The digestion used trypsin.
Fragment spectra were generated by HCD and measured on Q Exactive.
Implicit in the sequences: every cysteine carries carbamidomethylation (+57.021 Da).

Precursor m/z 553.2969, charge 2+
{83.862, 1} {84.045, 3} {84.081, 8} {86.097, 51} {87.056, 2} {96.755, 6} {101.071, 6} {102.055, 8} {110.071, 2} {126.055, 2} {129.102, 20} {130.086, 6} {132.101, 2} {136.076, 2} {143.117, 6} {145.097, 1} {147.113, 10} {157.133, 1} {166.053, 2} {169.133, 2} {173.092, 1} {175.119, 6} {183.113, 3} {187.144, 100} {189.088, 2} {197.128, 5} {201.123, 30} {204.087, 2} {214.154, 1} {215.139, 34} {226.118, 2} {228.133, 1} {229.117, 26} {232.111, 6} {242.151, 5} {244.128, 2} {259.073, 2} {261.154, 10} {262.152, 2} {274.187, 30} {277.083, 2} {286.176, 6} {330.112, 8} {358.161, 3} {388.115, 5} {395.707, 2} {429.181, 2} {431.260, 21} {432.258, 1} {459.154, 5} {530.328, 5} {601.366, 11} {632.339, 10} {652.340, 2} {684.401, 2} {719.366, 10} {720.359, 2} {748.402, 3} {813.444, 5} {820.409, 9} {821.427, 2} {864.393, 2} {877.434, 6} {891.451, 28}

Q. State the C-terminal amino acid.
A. Arginine, R.

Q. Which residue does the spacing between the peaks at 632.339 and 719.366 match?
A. Between the peaks lies a gap of 87.027, matching serine (S), for which the residue mass is 87.032.

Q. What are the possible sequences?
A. TIATSGVSDVR
Match confidence: 0.99
Other contenders: none found

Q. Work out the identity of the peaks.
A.
175.119 → y1
274.187 → y2
632.339 → y6
719.366 → y7
820.409 → y8
891.451 → y9
215.139 → b2
286.176 → b3
197.128 → b2-H2O
187.144 → a2
145.097 → internal AT-CO
173.092 → internal AT
189.088 → internal TS
226.118 → internal SGV-H2O
244.128 → internal SGV
86.097 → imm. L/I
Apparently also in the isolation window: VEEM[Oxidation]AVGLNK (2+), giving y1 147.113, b2 229.117, y2 261.154, b3 358.161, y4 431.260, y5 530.328, y6 601.366, y7 748.402